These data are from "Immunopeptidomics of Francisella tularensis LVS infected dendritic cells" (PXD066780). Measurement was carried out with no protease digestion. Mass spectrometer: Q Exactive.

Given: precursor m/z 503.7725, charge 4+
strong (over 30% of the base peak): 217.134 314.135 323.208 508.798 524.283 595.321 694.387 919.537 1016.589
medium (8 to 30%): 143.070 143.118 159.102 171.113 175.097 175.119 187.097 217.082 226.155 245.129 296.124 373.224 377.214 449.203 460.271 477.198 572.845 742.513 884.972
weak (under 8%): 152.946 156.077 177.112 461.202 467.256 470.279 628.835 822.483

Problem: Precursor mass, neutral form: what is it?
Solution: From (m/z − 1.00728) × 4 we get 2011.061 Da.

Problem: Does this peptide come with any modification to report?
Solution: No, there is none to report.

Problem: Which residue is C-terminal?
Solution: The residue is arginine (R).

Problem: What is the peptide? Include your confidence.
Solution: FPTDYPFKPPKVAFTTR, very high, 99%

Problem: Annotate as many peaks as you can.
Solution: y1 (175.12), y3 (377.21), y4 (524.28), y5 (595.32), y6 (694.39), y7 (822.48), y8 (919.54), y8^2+ (460.27), y9 (1016.59), y9^2+ (508.80), y10^2+ (572.85), b2 (245.13), b4 (461.20), a2 (217.13), VA-CO internal (143.12), VA internal (171.11), TD internal (217.08), KP internal (226.16), PTD-H2O internal (296.12), PTD internal (314.14), KPP internal (323.21), PFK internal (373.22), PFKP internal (470.28), PTDY internal (477.20)

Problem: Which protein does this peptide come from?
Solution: Ubiquitin-conjugating enzyme E2 D2 (Ube2d2, P62838, Mus musculus), residues 56 to 72 (not unique: other genes encoding it, 1).